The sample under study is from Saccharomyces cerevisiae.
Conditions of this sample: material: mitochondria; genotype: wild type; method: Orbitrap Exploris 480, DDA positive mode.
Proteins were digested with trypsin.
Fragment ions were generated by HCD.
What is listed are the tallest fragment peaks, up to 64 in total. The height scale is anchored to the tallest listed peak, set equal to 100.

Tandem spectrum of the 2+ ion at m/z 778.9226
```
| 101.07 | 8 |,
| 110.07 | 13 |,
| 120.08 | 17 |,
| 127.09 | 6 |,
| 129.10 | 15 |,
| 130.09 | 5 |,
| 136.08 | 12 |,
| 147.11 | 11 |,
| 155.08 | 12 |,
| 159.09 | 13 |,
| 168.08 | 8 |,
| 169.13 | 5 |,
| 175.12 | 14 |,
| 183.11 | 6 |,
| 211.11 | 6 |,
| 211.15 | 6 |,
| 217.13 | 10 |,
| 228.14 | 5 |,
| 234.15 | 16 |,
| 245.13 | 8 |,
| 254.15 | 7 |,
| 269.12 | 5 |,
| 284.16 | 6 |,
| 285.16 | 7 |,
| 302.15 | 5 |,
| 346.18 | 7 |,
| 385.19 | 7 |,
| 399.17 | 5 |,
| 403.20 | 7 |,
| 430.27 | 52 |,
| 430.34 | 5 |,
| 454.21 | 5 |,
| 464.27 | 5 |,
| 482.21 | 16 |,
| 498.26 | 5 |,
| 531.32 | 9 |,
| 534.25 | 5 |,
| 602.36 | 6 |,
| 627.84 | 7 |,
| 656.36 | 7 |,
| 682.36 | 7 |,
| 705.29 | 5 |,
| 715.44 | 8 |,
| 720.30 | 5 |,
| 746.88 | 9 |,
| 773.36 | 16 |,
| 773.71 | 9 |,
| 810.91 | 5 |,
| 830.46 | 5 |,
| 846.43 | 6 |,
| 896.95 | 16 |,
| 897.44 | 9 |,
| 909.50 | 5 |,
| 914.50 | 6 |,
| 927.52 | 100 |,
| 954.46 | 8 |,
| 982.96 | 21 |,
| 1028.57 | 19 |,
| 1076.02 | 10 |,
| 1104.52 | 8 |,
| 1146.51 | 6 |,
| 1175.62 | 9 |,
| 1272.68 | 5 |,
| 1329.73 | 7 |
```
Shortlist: {"INGPFTPDLATPVSK": "very high, 99%"}
Mods: none | Chemical formula: C71H113N17O22 | Theoretical neutral mass: 1555.8246 Da | Matched intensity: 57% | Bond coverage: 11 of 14 | Protein's organism: Saccharomyces cerevisiae | Observed mass: 1555.831 Da | Residues whose order the peaks leave open: I1-N2, P4-F5, P12-V13
Identified fragments:
immonium F	120.08
internal GP-CO	127.09
y1-H2O	129.10
y1-NH3	130.09
y1	147.11
internal GP	155.08
b2-NH3	211.11
internal PF-CO	217.13
b2	228.14
y2	234.15
internal PF	245.13
internal NGP	269.12
internal PVS	284.16
b3	285.16
internal GPF	302.15
internal PFT	346.18
internal GPFT	403.20
y4	430.27
y9²⁺	464.27
internal PDLAT	498.26
y5	531.32
y6	602.36
y12-H2O²⁺	627.84
y13-H2O²⁺	656.36
y7	715.44
y8	830.46
y9-H2O	909.50
y9	927.52
y10	1028.57
y12	1272.68
y13	1329.73